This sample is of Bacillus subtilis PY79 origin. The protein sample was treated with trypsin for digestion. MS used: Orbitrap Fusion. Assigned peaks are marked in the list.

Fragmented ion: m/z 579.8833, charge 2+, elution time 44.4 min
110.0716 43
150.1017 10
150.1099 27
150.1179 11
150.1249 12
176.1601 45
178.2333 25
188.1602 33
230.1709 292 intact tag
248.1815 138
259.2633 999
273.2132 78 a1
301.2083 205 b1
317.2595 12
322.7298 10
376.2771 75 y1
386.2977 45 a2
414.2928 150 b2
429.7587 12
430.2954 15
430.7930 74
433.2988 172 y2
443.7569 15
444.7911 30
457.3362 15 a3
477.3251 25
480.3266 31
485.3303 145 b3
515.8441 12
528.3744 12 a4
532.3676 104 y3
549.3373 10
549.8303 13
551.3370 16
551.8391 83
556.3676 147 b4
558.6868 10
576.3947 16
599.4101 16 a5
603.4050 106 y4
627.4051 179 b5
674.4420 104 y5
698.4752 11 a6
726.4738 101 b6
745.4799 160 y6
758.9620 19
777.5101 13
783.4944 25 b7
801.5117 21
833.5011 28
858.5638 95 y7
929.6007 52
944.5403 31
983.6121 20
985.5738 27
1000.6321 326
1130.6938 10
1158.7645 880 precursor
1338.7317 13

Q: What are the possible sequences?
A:
1) (tmt)-AIAAAVGK(tmt), probability 0.99

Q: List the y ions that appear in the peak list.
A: y1, y2, y3, y4, y5, y6 and y7.

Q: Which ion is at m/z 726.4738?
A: mz=726.4738; ion=b6; description=the first 6 residues (AIAAAV), charge 1+

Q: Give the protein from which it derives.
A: Uncharacterized protein YjjA (yjjA, O34394), residues 226 to 233.

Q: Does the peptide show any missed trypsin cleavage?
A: No, none.